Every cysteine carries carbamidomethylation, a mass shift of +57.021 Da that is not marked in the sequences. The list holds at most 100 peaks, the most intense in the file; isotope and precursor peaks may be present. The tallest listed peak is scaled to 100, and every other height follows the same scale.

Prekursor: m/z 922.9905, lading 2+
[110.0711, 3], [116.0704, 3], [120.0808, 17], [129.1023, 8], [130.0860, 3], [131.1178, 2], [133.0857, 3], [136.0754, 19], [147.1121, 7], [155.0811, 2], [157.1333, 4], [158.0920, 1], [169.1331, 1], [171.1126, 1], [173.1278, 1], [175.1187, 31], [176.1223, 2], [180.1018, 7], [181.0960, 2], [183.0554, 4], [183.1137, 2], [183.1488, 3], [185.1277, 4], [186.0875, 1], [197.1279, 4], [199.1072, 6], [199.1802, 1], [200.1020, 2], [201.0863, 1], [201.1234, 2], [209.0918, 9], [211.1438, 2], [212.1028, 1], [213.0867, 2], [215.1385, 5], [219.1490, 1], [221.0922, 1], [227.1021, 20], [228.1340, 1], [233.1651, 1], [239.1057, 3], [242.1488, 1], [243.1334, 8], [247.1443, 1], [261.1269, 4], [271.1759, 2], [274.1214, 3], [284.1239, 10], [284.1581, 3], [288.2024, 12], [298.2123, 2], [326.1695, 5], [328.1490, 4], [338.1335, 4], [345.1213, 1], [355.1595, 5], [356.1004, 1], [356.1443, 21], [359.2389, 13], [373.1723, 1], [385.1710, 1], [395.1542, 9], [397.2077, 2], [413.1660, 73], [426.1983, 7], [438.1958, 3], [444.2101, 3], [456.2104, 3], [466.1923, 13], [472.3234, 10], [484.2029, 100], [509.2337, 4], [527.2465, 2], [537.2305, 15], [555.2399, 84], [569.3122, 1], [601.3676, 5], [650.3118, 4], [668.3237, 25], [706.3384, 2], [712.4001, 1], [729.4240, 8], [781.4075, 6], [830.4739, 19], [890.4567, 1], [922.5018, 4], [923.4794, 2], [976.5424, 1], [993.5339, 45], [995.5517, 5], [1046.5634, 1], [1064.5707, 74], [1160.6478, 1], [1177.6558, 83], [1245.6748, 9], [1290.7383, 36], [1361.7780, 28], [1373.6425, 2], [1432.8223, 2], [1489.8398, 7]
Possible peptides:
1. (fo)-TPEGAAILAYTQELALR, probability 85%
2. (fo)-TPEGAALLAYTQELALR, probability 5%
The I/L forms fit the peaks equally well.
Modified residues: formylation on the N-terminus | Molecular formula: C82H133N21O27 | Matched intensity: 84% | Neutral mass: 1843.966 Da
Matched peaks for the first candidate: 136.0754 [imm. Y], 157.1333 [internal AI-28], 158.0920 [y1-17], 175.1187 [y1], 176.1223 [y1 iso1], 185.1277 [internal AI], 199.1072 [a2], 200.1020 [internal GAA], 209.0918 [b2-18], 215.1385 [internal EL-28], 227.1021 [b2], 243.1334 [internal EL], 271.1759 [y2-17], 284.1239 [internal PEG], 288.2024 [y2], 298.2123 [internal AIL], 328.1490 [a3], 338.1335 [b3-18], 355.1595 [internal PEGA], 356.1443 [b3], 359.2389 [y3], 385.1710 [a4], 395.1542 [b4-18], 413.1660 [b4], 426.1983 [internal PEGAA], 456.2104 [a5], 466.1923 [b5-18], 472.3234 [y4], 484.2029 [b5], 527.2465 [a6], 537.2305 [b6-18], 555.2399 [b6], 601.3676 [y5], 650.3118 [b7-18], 668.3237 [b7], 712.4001 [y6-17], 729.4240 [y6], 781.4075 [b8], 830.4739 [y7], 993.5339 [y8], 1046.5634 [y9-18], 1064.5707 [y9], 1177.6558 [y10], 1290.7383 [y11], 1361.7780 [y12], 1432.8223 [y13], 1489.8398 [y14]

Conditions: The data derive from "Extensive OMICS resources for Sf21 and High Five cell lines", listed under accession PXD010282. Organisms in this study: Spodoptera frugiperda and Trichoplusia ni. The sample: strain: Sf21; material: cells; extract: tryptic peptides, high pH reversed-phase prefractionated; method: MaxQuant Andromeda peak list, HCD FTMS. Peptides were produced with trypsin as the protease. The software merged each recognised isotope cluster into one peak at charge 1.